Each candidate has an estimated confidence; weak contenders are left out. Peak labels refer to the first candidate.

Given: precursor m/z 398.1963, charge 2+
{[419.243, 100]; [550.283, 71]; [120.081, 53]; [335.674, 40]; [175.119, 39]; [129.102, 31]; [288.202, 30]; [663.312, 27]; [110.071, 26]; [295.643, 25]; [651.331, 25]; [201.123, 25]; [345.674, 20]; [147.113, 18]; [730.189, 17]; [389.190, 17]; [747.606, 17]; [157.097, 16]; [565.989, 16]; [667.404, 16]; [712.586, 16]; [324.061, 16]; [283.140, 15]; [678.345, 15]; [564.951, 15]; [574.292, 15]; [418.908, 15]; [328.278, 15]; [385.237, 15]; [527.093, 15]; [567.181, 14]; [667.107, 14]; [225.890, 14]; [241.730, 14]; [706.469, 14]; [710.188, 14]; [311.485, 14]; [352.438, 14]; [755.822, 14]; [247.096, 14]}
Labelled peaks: 175.119 -> y1, 288.202 -> y2, 345.674 -> y6-H2O 2+, 389.190 -> precursor-H2O 2+, 419.243 -> y3, 550.283 -> y4, 651.331 -> y5
Possible peptides:
- SGTMMLR - 99%
Modifications: none
Elemental formula: C31H58N10O10S2
Theoretical neutral mass: 794.3779 Da
Bonds covered: 5 of 6
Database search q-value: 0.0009
Precursor neutral mass: 794.378 Da

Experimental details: Sample: Chlamydomonas reinhardtii. Conditions of this sample: material: soluble secretome of mating gametes; extract: SDS-PAGE gel slice, tryptic digest. Protease: trypsin. Run on Orbitrap Fusion.